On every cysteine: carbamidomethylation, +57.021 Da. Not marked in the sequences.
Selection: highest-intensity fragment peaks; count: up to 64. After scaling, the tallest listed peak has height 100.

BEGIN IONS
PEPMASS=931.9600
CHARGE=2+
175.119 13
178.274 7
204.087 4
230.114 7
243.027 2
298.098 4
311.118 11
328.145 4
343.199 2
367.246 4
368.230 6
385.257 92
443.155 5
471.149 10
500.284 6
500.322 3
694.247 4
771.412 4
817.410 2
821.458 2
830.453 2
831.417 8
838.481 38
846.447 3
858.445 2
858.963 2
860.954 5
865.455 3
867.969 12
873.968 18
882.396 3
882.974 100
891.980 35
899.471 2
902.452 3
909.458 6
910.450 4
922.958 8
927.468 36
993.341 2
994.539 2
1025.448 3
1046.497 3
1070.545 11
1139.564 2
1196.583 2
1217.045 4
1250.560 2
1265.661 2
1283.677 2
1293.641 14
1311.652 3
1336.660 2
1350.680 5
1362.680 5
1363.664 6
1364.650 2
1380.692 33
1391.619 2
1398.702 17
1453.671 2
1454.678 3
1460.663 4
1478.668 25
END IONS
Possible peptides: {"TQLSQGRSS[Phospho]PQLDPLR": 0.98}
Calculated monoisotopic mass: 1861.9047 Da | Explained intensity: 62% | Backbone bonds with an ion: 9 of 15 | Measured neutral mass: 1861.905 Da
Fragment assignments: 882.97 -> precursor-98^2+, 385.26 -> y3, 838.48 -> y7, 927.47 -> b9-98, 1380.69 -> b13-98, 1478.67 -> b13, 175.12 -> y1, 922.96 -> precursor-18^2+, 230.11 -> b2, 368.23 -> y3-17, 500.28 -> y4, 367.25 -> y3-18, 771.41 -> b7, 1460.66 -> b13-18, 1025.45 -> b9, 858.45 -> b8, 343.20 -> b3, 1265.66 -> b12-98, 1250.56 -> b11, 821.46 -> y7-17, 817.41 -> y14^2+, 994.54 -> y9-98, 830.45 -> a8

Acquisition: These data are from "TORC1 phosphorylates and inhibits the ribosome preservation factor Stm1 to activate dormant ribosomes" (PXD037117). The study covers Saccharomyces cerevisiae and Homo sapiens. Tandem mass spectra were obtained on Orbitrap Fusion Lumos.